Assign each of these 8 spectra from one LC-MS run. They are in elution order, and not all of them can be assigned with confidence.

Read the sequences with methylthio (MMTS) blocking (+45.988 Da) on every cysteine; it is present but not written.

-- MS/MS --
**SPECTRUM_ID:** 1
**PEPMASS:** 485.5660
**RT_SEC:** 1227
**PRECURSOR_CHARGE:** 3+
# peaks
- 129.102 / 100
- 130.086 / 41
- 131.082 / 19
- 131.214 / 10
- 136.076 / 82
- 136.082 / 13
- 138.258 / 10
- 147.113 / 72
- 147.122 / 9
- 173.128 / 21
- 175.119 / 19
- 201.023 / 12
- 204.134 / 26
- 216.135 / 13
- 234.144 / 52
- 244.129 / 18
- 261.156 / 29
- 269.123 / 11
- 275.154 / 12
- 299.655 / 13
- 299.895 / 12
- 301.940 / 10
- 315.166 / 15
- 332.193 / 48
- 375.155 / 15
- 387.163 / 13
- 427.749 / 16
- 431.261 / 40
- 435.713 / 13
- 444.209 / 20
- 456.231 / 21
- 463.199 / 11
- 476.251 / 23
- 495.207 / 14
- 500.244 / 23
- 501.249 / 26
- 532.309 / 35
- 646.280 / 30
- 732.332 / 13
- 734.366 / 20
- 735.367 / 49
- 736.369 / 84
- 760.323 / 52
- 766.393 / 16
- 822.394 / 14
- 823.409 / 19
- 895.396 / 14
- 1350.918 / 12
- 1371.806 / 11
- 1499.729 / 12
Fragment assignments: 129.102: y1-18 | 130.086: y1-17 | 131.082: y2^2 | 136.076: imm. Y | 147.113: y1 | 216.135: y4^2 | 244.129: y2-17 | 261.156: y2 | 269.123: b2-17 | 315.166: y3-17 | 332.193: y3 | 431.261: y4 | 532.309: y5 | 646.280: b6 | 732.332: a7 | 760.323: b7
Top candidate: ERESSGNYTVANK
ID confidence: confident
Modifications: none
Share of listed intensity explained: 48%

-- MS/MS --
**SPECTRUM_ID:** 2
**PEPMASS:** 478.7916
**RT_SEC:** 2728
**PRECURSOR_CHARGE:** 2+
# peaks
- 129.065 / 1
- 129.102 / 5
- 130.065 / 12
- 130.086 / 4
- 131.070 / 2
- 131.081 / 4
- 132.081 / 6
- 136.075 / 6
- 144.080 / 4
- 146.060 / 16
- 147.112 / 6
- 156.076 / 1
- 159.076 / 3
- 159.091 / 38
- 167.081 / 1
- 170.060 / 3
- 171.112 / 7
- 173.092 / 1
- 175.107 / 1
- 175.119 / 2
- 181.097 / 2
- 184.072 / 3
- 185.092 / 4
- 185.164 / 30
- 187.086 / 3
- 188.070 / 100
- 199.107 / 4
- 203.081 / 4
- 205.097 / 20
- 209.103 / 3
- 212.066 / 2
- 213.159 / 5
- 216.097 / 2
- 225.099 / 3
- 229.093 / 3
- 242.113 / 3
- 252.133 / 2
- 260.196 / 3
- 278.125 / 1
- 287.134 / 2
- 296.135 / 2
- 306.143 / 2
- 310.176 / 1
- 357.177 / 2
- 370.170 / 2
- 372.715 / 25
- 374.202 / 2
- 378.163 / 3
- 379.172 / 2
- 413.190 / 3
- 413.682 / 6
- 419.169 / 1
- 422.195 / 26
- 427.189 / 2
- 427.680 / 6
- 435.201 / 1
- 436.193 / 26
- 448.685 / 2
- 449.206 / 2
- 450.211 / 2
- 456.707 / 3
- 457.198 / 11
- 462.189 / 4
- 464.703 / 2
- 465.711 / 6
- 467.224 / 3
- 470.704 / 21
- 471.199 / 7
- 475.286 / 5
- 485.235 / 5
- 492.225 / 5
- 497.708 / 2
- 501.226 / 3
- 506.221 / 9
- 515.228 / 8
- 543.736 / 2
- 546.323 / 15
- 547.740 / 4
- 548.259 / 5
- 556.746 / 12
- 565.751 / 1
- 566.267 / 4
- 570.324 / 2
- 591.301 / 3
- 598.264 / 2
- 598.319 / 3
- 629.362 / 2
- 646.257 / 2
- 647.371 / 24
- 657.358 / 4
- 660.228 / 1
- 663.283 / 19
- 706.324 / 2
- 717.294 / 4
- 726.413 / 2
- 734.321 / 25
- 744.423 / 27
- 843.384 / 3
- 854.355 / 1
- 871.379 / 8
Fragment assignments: 129.102: y1-18 | 130.086: y1-17 | 147.112: y1 | 185.164: a2 | 213.159: b2 | 260.196: y2 | 287.134: ASQ internal | 357.177: PTAS internal | 372.715: y7^2 | 475.286: y4 | 485.235: PTASQ internal | 546.323: y5 | 598.319: PTASQL internal | 629.362: y6-18 | 647.371: y6 | 726.413: y7-18 | 744.423: y7
Top candidate: VIPTASQLK
ID confidence: probable
Modifications: none
Share of listed intensity explained: 23%

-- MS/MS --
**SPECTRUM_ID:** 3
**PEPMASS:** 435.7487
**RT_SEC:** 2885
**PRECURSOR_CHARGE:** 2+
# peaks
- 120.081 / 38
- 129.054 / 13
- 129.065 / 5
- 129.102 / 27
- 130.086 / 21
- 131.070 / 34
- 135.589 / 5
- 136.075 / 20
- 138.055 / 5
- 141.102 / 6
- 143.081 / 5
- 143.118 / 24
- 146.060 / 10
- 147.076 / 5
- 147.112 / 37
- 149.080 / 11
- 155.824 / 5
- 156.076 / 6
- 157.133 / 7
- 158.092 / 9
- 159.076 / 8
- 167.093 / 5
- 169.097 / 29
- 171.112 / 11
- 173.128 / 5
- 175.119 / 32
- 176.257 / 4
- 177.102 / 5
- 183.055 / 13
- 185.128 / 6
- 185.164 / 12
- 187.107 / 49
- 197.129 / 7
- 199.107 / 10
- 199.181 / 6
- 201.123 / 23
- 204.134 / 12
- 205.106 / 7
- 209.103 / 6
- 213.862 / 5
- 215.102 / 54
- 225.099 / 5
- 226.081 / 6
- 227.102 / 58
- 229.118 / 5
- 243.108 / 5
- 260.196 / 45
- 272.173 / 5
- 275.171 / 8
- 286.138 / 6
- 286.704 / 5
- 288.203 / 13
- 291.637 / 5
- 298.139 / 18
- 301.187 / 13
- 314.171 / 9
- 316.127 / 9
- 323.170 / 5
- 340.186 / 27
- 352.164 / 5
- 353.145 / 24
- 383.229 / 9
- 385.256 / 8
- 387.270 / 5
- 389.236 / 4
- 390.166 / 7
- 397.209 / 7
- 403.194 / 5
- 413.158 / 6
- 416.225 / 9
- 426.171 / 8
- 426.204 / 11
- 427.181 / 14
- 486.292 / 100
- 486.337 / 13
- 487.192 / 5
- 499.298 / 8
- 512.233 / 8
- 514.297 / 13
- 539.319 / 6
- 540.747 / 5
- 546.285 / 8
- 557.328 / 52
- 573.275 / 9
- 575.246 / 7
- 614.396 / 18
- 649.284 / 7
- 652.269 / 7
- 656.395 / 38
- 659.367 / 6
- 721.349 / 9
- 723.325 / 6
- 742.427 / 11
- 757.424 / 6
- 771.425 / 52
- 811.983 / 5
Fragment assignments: no ion series assigned
Top candidate: no reliable match

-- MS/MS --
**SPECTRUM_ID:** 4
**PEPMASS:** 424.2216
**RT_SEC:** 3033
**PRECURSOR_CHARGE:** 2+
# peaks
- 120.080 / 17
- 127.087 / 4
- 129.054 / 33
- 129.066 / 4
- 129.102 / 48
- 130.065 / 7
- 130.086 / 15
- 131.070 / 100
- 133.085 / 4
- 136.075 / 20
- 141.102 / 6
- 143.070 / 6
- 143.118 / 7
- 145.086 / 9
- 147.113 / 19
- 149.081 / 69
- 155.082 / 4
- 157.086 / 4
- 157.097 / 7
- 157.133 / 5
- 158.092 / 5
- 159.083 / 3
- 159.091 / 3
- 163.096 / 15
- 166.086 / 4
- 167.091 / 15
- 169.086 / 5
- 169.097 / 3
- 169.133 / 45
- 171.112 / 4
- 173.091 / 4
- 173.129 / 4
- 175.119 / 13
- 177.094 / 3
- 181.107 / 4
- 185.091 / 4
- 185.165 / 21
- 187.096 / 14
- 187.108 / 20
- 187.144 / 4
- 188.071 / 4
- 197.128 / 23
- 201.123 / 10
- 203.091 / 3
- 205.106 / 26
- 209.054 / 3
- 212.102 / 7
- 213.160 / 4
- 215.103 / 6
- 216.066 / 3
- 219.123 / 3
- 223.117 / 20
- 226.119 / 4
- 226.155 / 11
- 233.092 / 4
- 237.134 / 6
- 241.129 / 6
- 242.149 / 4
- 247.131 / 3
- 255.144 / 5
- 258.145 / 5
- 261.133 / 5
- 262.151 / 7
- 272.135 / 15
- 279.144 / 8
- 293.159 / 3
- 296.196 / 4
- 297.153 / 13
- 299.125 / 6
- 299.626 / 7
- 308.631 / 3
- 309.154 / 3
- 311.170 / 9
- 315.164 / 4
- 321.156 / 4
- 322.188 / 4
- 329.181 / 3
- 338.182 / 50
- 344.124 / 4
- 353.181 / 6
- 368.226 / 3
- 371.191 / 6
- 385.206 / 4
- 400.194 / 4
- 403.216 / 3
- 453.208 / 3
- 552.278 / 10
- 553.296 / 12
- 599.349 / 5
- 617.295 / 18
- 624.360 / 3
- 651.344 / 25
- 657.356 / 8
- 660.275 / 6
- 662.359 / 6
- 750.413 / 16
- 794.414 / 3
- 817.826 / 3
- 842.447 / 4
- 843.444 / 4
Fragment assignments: no ion series assigned
Top candidate: unknown

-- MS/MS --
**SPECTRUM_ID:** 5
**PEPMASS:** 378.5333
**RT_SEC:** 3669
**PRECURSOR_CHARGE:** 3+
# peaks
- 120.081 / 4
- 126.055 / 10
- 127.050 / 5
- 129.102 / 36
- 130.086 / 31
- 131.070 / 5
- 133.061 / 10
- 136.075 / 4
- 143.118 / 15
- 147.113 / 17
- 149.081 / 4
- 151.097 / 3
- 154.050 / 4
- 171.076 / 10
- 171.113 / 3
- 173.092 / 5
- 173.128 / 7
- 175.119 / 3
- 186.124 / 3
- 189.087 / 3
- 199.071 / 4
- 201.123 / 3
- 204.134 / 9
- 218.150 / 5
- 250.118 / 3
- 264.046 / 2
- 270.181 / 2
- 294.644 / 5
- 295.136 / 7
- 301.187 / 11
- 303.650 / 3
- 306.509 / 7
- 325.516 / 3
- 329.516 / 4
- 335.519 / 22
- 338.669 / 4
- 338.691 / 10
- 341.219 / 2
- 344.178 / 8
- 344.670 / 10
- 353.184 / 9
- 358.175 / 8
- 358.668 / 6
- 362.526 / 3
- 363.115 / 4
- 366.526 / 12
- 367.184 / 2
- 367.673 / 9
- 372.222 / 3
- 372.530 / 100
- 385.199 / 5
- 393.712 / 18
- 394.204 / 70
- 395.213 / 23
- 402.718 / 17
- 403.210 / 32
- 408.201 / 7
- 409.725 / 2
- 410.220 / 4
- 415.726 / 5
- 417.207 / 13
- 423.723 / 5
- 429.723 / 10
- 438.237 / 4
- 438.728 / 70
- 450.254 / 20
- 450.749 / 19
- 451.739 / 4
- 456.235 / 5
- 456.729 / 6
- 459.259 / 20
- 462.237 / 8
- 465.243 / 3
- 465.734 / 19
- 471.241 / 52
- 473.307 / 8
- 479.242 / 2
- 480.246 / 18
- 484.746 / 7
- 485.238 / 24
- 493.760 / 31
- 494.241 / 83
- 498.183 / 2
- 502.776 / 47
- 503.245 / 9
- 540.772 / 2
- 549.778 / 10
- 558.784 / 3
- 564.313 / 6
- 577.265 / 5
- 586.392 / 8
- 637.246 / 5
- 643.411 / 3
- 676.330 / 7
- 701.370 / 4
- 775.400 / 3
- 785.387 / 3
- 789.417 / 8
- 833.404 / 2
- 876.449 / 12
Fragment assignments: no ion series assigned
Top candidate: unknown

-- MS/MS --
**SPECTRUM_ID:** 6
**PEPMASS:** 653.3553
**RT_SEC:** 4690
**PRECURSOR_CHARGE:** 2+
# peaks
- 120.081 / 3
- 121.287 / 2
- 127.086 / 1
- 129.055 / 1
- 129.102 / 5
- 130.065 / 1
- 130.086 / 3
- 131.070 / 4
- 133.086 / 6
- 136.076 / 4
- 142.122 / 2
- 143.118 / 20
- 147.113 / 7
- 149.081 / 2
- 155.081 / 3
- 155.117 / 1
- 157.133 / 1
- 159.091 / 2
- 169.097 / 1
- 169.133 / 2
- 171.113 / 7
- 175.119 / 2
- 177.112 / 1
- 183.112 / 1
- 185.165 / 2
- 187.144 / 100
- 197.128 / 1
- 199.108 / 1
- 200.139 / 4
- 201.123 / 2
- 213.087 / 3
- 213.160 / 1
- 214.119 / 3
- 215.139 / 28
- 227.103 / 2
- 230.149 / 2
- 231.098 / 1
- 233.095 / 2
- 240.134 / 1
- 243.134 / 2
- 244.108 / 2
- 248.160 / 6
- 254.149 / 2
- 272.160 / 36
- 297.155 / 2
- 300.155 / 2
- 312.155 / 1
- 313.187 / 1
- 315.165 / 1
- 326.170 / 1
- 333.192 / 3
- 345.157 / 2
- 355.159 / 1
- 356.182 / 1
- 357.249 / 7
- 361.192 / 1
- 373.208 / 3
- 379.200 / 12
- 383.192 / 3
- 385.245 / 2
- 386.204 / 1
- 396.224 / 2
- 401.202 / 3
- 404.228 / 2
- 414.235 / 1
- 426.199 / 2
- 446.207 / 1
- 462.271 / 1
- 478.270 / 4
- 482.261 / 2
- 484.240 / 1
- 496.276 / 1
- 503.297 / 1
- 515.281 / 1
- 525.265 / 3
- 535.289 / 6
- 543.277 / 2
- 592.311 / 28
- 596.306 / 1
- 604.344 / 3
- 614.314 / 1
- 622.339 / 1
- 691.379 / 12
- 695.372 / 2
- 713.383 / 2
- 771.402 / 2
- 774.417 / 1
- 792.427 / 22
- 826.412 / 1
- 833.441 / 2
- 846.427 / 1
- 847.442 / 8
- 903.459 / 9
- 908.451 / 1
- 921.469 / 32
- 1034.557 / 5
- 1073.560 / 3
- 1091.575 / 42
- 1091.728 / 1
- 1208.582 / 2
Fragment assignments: no ion series assigned
Top candidate: none found

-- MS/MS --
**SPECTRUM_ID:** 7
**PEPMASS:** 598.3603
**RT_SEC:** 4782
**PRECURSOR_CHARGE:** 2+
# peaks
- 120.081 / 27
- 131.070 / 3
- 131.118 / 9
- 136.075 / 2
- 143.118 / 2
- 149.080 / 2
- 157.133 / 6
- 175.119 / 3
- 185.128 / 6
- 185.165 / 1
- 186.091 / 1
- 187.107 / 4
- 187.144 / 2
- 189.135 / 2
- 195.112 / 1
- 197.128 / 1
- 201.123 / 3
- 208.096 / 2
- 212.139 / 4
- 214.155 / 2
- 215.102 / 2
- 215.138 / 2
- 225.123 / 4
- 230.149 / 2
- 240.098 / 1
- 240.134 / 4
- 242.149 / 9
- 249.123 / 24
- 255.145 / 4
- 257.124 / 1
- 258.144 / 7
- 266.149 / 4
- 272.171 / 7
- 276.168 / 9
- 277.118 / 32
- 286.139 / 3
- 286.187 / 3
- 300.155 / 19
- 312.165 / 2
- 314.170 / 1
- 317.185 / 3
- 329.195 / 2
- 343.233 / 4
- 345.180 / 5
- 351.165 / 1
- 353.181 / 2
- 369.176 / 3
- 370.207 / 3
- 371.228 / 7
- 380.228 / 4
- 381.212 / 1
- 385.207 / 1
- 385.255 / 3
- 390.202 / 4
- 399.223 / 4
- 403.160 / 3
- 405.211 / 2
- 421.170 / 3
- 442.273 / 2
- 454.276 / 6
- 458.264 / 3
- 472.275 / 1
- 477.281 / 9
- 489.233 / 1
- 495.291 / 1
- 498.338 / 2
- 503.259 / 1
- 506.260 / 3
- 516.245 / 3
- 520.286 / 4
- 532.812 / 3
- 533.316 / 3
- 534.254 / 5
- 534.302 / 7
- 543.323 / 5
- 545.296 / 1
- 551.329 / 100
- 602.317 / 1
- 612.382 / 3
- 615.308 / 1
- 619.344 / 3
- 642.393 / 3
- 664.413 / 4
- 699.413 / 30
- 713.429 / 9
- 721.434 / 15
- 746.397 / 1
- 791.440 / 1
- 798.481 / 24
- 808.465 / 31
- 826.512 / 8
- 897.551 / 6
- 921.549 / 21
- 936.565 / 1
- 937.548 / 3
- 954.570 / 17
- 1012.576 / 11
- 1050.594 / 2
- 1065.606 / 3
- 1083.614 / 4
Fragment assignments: 175.119: y1 | 214.155: a2 | 225.123: b2-17 | 242.149: b2 | 255.145: y2-17 | 272.171: y2 | 353.181: b3-17 | 370.207: b3 | 385.255: y3 | 498.338: y4 | 532.812: y9-18^2 | 533.316: y9-18^2+i | 612.382: y5 | 713.429: y6 | 826.512: y7 | 936.565: y8-18 | 937.548: y8-17 | 954.570: y8 | 1065.606: y9-17
Top candidate: LQQLTNILPR
ID confidence: probable
Modifications: none
Share of listed intensity explained: 14%

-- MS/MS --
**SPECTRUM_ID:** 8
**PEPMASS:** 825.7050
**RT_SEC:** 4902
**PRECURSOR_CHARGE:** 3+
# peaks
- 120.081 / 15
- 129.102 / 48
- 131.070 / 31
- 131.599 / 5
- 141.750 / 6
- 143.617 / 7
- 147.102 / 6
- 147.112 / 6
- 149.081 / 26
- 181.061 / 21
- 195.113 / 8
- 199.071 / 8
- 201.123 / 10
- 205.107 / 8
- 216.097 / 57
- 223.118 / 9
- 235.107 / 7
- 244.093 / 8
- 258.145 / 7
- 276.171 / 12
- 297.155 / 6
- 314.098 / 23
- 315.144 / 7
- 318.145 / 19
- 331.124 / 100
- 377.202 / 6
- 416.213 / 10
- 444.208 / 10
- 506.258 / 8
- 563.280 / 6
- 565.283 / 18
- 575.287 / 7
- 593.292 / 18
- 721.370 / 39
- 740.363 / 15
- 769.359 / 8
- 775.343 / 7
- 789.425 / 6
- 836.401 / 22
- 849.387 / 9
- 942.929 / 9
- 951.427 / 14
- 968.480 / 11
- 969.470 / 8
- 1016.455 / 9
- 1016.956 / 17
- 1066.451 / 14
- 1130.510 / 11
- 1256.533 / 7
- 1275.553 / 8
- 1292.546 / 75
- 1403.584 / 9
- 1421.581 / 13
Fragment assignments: no ion series assigned
Top candidate: none found

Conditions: Source species: Marchantia polymorpha. Proteins were digested with trypsin. The spectra come from Orbitrap Exploris 480, and fragmentation was by HCD.